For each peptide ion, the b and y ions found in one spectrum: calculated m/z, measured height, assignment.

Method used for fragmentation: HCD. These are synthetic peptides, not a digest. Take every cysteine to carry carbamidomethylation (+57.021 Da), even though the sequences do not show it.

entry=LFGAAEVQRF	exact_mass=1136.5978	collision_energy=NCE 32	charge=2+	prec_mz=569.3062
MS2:
[166.086,4%] = y1
[261.160,11%] = b2
[318.181,14%] = b3
[322.187,2%] = y2
[389.218,1%] = b4
[450.246,6%] = y3
[512.764,2%] = y9^2
[549.314,12%] = y4
[678.357,17%] = y5
[749.394,28%] = y6
[820.431,12%] = y7
[877.453,100%] = y8
[1024.521,13%] = y9

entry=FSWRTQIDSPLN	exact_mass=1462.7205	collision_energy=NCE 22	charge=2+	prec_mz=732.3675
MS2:
[133.061,12%] = y1
[235.108,4%] = b2
[246.145,5%] = y2
[343.198,80%] = y3
[430.230,28%] = y4
[545.257,12%] = y5
[561.272,15%] = b9^2
[577.288,8%] = b4
[609.799,55%] = b10^2
[658.341,15%] = y6
[666.341,78%] = b11^2
[806.394,15%] = b6
[887.447,5%] = y8
[919.478,41%] = b7
[1034.505,43%] = b8
[1121.537,100%] = b9

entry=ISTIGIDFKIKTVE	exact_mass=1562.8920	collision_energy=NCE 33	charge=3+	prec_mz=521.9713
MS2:
[148.060,68%] = y1
[201.123,100%] = b2
[247.129,28%] = y2
[302.171,5%] = b3
[348.177,8%] = y3
[359.229,3%] = y6^2
[432.763,29%] = y7^2
[472.277,13%] = b5
[476.271,29%] = y4
[490.277,17%] = y8^2
[546.819,11%] = y9^2
[575.329,91%] = y10^2
[589.356,24%] = y5
[608.869,3%] = b11^2
[631.871,53%] = y11^2
[682.395,39%] = y12^2
[700.388,4%] = b7
[717.451,24%] = y6
[725.911,60%] = y13^2
[864.519,21%] = y7
[975.551,4%] = b9
[979.546,39%] = y8
[1092.630,6%] = y9
[1149.651,40%] = y10
[1262.735,3%] = y11

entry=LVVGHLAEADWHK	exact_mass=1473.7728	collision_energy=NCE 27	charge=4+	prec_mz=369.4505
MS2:
[147.113,25%] = y1
[213.160,36%] = b2
[235.629,47%] = y3^2
[253.658,5%] = b5^2
[284.172,53%] = y2
[293.143,15%] = y4^2
[328.661,33%] = y5^2
[369.517,41%] = y9^3
[388.525,44%] = y10^3
[421.547,36%] = y11^3
[428.701,10%] = y7^2
[454.570,5%] = y12^3
[470.251,72%] = y3
[485.243,15%] = y8^2
[506.309,7%] = b5
[553.773,39%] = y9^2
[582.283,100%] = y10^2
[585.278,53%] = y4
[631.817,54%] = y11^2
[656.315,55%] = y5
[785.358,43%] = y6
[856.395,81%] = y7
[969.479,51%] = y8

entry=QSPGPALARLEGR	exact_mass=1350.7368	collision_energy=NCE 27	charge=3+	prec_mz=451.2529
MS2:
[216.098,6%] = b2
[232.140,4%] = y2
[351.206,3%] = y6^2
[407.748,3%] = y7^2
[443.267,3%] = y8^2
[491.793,21%] = y9^2
[520.304,28%] = y10^2
[560.809,2%] = b11^2
[568.830,100%] = y11^2
[612.346,5%] = y12^2

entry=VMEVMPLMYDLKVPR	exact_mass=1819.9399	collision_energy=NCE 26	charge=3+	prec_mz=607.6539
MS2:
[231.116,27%] = b2
[272.172,7%] = y2
[360.159,27%] = b3
[371.240,6%] = y3
[459.227,9%] = b4
[499.335,3%] = y4
[511.279,3%] = y8^2
[567.821,3%] = y9^2
[590.268,3%] = b5
[612.419,4%] = y5
[616.347,100%] = y10^2
[681.867,59%] = y11^2
[727.446,5%] = y6
[731.401,34%] = y12^2
[795.923,83%] = y13^2
[861.443,20%] = y14^2
[890.509,11%] = y7
[1021.550,6%] = y8
[1134.634,2%] = y9
[1231.687,16%] = y10
[1362.727,2%] = y11